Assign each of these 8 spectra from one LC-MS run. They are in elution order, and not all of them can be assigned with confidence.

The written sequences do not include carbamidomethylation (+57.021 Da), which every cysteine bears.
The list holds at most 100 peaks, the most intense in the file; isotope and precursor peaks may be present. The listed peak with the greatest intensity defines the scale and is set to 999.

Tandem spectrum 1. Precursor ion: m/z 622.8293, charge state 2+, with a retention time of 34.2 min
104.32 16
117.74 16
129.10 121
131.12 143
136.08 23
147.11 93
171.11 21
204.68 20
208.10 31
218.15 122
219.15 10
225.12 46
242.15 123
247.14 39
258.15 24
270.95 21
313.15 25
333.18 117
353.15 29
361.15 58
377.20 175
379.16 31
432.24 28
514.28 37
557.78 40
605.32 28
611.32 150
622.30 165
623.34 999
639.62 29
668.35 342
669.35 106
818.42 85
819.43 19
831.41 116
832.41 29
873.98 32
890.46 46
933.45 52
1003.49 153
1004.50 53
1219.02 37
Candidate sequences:
1) IQNAGTEVVN(+0.98)AK | near certain, 99%
Mods: deamidation on N10; Error: +2.6 ppm; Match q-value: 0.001; Order not shown by the fragments: I1-Q2, N3-A4, G5-V8
Fragment matches:
129.10	y1-H2O
147.11	y1
218.15	y2
225.12	b2-NH3
242.15	b2
333.18	y3
432.24	y4
818.42	y8
819.43	y8 M+1
1003.49	y10
1004.50	y10 M+1

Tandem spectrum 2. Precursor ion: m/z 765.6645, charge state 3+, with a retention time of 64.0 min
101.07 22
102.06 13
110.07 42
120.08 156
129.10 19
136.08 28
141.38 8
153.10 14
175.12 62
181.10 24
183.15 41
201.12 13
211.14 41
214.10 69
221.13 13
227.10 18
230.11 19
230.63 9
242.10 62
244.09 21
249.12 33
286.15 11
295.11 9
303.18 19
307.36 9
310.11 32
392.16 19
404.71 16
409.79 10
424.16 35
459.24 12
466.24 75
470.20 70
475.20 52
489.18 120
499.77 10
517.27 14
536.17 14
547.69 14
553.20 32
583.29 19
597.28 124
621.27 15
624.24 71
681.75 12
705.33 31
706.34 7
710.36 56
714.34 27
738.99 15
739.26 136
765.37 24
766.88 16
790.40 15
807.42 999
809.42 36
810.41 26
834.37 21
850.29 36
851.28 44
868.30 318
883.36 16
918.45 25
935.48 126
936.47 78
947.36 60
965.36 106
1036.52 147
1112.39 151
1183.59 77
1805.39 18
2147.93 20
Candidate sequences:
1) N(+0.98)GHNEADEPM(+15.99)FTQPLMYQR | very likely, 90%
Mods: deamidation on N1 and oxidation on M10; Error: -0.7 ppm; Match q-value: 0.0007; Order not shown by the fragments: N1-H3
Fragment matches:
101.07	imm. Q
102.06	imm. E
110.07	imm. H
120.08	imm. F
136.08	imm. Y
175.12	y1
183.15	internal-PL-CO
211.14	internal-PL
221.13	internal-FT-CO
227.10	internal-EP
230.11	internal-TQ
244.09	internal-NE
249.12	internal-FT
286.15	y2-NH3
295.11	internal-M(+15.99)F
303.18	y2
310.11	b3
392.16	internal-PM(+15.99)F
424.16	b4
466.24	y3
536.17	b5-NH3
547.69	b10-H2O++
553.20	b5
583.29	y9-H2O++
597.28	y4
621.27	internal-PM(+15.99)FTQ
624.24	b6
705.33	y11-H2O++
710.36	y5
714.34	y11++
739.26	b7
790.40	y6-NH3
807.42	y6
850.29	b8-H2O
851.28	b8-NH3
868.30	b8
918.45	y7-NH3
935.48	y7
965.36	b9
1036.52	y8
1112.39	b10
1183.59	y9

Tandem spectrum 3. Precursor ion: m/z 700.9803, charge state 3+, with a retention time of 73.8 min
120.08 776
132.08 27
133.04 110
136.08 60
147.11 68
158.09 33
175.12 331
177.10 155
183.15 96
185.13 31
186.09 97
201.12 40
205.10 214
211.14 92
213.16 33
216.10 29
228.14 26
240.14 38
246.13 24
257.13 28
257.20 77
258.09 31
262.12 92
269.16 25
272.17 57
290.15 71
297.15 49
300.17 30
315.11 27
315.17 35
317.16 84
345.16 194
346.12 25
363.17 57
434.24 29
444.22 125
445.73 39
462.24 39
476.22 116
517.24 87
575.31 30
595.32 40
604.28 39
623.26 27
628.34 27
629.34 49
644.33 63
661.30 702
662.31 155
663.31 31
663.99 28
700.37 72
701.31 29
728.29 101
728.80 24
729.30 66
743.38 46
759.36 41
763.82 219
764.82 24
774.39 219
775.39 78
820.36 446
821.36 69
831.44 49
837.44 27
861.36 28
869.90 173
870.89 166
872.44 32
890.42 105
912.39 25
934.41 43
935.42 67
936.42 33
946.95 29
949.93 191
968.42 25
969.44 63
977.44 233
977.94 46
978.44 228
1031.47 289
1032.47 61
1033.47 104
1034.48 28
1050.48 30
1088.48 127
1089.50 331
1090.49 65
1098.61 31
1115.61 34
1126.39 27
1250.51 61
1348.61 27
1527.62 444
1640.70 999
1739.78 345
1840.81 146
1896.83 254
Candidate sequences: no confident match

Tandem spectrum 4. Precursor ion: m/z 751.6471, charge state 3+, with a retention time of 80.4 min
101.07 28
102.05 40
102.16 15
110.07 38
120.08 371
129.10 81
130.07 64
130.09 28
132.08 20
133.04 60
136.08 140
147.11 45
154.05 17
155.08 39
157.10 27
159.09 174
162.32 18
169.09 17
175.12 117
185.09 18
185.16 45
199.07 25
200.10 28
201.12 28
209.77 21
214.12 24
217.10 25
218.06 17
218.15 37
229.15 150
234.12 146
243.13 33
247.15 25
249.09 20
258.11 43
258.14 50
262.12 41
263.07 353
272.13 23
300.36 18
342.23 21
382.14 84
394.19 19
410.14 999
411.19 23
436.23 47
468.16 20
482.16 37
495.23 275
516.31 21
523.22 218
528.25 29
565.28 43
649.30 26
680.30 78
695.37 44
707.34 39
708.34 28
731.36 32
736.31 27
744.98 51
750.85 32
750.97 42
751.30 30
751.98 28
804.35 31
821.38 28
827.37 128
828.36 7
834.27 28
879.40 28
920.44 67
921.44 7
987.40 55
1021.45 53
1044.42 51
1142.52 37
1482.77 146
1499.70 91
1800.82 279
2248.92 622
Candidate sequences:
1) NFSGLAQSGCWGCFDEFNR selected as M+1 | very likely, 85%
Mods: only the fixed ones; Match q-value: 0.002; Order not shown by the fragments: N1-F2, S3-W11, F17-N18
Fragment matches:
101.07	imm. Q
102.05	imm. E
120.08	imm. F
133.04	imm. C(cam)
159.09	imm. W
175.12	y1
234.12	a2
258.14	internal-SGL
262.12	b2
272.13	y2-NH3
436.23	y3
565.28	y4
680.30	y5
827.37	y6
828.36	y6 M+1
987.40	y7
1044.42	y8

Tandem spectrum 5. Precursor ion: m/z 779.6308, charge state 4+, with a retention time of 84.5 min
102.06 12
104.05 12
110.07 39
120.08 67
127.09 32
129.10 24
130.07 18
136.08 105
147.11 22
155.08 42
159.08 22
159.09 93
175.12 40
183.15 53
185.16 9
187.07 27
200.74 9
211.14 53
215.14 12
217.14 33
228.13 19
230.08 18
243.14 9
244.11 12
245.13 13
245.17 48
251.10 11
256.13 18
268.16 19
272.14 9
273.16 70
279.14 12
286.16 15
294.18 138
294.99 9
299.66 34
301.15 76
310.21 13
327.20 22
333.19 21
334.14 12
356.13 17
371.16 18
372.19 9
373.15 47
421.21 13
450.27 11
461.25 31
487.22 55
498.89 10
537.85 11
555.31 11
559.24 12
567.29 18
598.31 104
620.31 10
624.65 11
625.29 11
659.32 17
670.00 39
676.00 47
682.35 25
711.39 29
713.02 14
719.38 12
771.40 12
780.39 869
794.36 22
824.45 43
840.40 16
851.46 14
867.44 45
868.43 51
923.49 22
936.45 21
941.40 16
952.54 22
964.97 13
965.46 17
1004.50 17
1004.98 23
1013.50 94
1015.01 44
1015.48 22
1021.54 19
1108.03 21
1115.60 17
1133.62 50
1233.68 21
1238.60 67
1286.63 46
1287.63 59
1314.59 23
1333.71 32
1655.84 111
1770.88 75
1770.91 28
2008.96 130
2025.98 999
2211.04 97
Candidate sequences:
1) YSTGPIVWGEPGTN(+0.98)GQHAFYQLIHQGTR | very likely, 95%
Mods: deamidation on N14; Error: -0.2 ppm; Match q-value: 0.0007; Order not shown by the fragments: Y1-S2, T3-E10, G15-H17, A18-F19, Q21-L22, G26-T27
Fragment matches:
102.06	imm. E
110.07	imm. H
120.08	imm. F
127.09	internal-GP-CO
136.08	imm. Y
155.08	internal-GP
159.08	internal-TG
159.09	imm. W
175.12	y1
183.15	internal-PI-CO
187.07	internal-GE
211.14	internal-PI
244.11	internal-WG
251.10	b2
256.13	internal-TGP
268.16	internal-GPI
286.16	internal-VW
299.66	y5++
310.21	internal-PIV
333.19	y3
334.14	b3-H2O
371.16	internal-PGTN(+0.98)
373.15	internal-WGE
461.25	y4
598.31	y5
624.65	y16+++
676.00	y18+++
682.35	internal-PIVWGE
711.39	y6
936.45	y16++
952.54	y8
964.97	y17++
1004.50	y18-H2O++
1004.98	y18-NH3++
1013.50	y18++
1115.60	y9
1333.71	y11
1655.84	y14
1770.88	y15
2008.96	y18-NH3
2025.98	y18

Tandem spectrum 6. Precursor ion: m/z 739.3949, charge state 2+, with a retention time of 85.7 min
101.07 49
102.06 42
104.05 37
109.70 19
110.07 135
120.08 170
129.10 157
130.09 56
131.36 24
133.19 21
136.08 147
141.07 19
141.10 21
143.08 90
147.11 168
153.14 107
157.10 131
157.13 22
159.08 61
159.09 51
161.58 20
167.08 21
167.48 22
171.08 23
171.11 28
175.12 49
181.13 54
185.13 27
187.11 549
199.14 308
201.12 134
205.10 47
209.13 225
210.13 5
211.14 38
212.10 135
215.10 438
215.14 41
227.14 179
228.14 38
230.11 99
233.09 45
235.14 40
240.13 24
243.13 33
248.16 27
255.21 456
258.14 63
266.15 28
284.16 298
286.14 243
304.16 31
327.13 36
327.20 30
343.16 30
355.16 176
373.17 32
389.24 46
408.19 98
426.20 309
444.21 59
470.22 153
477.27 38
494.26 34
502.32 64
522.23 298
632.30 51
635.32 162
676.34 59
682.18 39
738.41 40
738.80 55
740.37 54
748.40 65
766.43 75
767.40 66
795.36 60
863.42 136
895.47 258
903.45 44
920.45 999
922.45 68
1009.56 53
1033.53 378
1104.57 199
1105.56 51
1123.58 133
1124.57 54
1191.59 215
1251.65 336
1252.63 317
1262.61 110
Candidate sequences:
1) (+42.01)-LAGADIETYLLEK | very likely, 85%
Mods: acetylation on the N-terminus; Error: +2.8 ppm; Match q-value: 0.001; Order not shown by the fragments: L1-A2, T8-Y9, L11-E12
Fragment matches:
102.06	imm. E
129.10	y1-H2O
130.09	y1-NH3
136.08	imm. Y
147.11	y1
199.14	a2
209.13	b2-H2O
210.13	b2-H2O M+1
227.14	b2
258.14	y2-H2O
266.15	b3-H2O
284.16	b3
389.24	y3
470.22	b5
502.32	y4
766.43	y6
895.47	y7
1105.56	y9-H2O
1123.58	y9
1251.65	y11

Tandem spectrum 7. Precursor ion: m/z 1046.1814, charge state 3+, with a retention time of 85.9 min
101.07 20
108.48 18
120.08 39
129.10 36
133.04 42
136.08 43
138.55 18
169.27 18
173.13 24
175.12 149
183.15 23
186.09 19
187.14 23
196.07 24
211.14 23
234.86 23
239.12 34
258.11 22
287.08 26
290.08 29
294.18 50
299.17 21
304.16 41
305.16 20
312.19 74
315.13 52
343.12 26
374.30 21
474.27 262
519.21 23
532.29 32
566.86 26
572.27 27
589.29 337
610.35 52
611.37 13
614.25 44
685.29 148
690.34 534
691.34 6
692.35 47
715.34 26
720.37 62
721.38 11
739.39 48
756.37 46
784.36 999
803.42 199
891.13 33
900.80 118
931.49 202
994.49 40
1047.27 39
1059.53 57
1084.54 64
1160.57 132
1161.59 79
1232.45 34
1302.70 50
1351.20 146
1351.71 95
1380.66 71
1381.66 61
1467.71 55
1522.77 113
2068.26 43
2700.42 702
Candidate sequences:
1) THLM(+15.99)DAVPLTLGQEFSGYTQQLTN(+0.98)GLER | near certain, 99%
Mods: oxidation on M4 and deamidation on N24; Error: +1.3 ppm; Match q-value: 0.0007; Order not shown by the fragments: T1-H2, L3-D5, P8-L9, T10-E14, G17-Y18, G25-L26
Fragment matches:
101.07	imm. Q
120.08	imm. F
136.08	imm. Y
175.12	y1
183.15	internal-PL-CO
186.09	internal-GQ
211.14	internal-PL
239.12	b2
258.11	internal-QE
294.18	internal-PLT-H2O
299.17	internal-LGQ
304.16	y2
312.19	internal-PLT
315.13	internal-GQE
474.27	y4
572.27	y5-NH3
589.29	y5
610.35	internal-PLTLGQ
614.25	b5
685.29	b6
690.34	y6
691.34	y6 M+1
720.37	b7-CH4SO
756.37	a7
784.36	b7
803.42	y7
931.49	y8
994.49	b9
1059.53	y9
1160.57	y10
1380.66	y12
1381.66	y12 M+1
1467.71	y13
1522.77	b14

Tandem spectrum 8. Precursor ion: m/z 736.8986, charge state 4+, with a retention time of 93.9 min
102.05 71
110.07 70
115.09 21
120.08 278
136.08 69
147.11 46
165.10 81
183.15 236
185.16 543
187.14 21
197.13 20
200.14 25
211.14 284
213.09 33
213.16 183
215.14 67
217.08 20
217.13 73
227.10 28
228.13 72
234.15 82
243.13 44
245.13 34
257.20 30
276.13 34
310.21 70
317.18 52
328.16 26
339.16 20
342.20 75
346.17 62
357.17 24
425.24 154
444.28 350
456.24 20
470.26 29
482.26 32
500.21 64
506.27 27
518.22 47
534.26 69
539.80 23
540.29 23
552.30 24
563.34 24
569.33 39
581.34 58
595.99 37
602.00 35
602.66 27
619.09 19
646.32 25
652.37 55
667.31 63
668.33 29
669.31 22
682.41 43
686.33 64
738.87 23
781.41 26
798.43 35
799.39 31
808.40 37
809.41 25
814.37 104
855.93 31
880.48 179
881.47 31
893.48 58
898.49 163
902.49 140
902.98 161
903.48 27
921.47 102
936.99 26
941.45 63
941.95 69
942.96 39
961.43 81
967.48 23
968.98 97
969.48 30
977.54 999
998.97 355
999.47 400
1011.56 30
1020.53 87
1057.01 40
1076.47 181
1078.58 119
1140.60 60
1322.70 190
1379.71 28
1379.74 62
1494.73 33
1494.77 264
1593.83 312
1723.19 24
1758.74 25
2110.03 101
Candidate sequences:
1) VIEINLDTLEPLVN(+0.98)GPFTPDLAHPISK selected as M+1 | very likely, 90%
Mods: deamidation on N14; Order not shown by the fragments: V1-I2, I4-N5, D7-T8, P11-L12, P16-F17, D20-L21, P24-I25
Fragment matches:
102.05	imm. E
110.07	imm. H
120.08	imm. F
147.11	y1
183.15	internal-PL-CO
185.16	a2
187.14	internal-TL-CO
197.13	internal-TL-H2O
200.14	internal-IN-CO
211.14	internal-PL
213.09	internal-PD
213.16	b2
215.14	internal-TL
217.08	internal-DT
217.13	internal-PF-CO
227.10	internal-EP
228.13	internal-IN
234.15	y2
243.13	internal-IE
245.13	internal-PF
310.21	internal-PLV
328.16	internal-PFT-H2O
342.20	b3
346.17	internal-PFT
357.17	internal-EIN
425.24	internal-PLVN(+0.98)
444.28	y4
456.24	internal-INLD
470.26	internal-IEIN
482.26	internal-PLVN(+0.98)G
534.26	internal-PDLAH
539.80	y10++
552.30	b5-NH3
563.34	y5-H2O
569.33	b5
581.34	y5
602.00	y17+++
652.37	y6
682.41	b6
738.87	y14-H2O++
880.48	y8
893.48	y17-H2O++
898.49	b8
902.49	y17++
977.54	y9
1011.56	b9
1078.58	y10
1140.60	b10
1322.70	y12
1379.74	y13
1494.77	y14
1593.83	y15

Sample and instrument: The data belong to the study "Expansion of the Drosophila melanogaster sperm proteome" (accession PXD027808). Sample from Drosophila melanogaster. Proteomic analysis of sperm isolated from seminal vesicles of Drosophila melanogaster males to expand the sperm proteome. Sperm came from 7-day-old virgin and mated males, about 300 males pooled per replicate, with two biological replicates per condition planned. Sample conditions: strain: w1118; material: sperm from seminal vesicles; time: 7 days old; medium: cornmeal medium. The digestion used trypsin. The measurements were made on Q Exactive.